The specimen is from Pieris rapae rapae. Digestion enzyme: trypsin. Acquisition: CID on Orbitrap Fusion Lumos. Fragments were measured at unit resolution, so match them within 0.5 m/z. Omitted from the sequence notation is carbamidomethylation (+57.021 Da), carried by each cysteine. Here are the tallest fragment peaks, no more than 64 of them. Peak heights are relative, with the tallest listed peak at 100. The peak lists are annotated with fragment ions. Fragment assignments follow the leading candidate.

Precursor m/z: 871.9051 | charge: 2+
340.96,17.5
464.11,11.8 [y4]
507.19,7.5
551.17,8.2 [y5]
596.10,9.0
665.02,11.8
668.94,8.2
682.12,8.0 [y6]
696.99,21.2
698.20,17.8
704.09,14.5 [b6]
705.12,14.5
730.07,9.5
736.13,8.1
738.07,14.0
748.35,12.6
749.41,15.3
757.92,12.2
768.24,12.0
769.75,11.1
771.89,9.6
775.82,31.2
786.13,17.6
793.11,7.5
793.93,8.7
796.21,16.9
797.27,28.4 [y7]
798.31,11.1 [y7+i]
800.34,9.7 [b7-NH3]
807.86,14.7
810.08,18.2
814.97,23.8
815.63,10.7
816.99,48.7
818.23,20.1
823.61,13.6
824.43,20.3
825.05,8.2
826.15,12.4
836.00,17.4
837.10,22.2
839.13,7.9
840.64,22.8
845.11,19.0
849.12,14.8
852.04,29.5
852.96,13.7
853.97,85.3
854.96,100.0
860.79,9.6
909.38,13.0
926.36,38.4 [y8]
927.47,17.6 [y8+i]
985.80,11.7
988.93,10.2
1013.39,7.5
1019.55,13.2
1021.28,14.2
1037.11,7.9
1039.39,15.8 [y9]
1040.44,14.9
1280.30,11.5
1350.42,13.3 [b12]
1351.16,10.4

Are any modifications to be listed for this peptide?
No modification to report.

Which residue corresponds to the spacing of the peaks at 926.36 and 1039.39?
The peaks are 113.03 apart, matching leucine or isoleucine (L/I) with residue mass 113.08.

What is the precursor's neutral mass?
It comes to 1741.796 Da, via (m/z − 1.00728) × 2.

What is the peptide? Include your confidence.
1) ADFEQLLEDMSAAFR, 99%

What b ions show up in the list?
b6 and b12.

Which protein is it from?
H(+)-transporting two-sector ATPase (PIBRA_LOCUS1817, A0A9P0X4H3, Pieris brassicae), residues 652 to 666.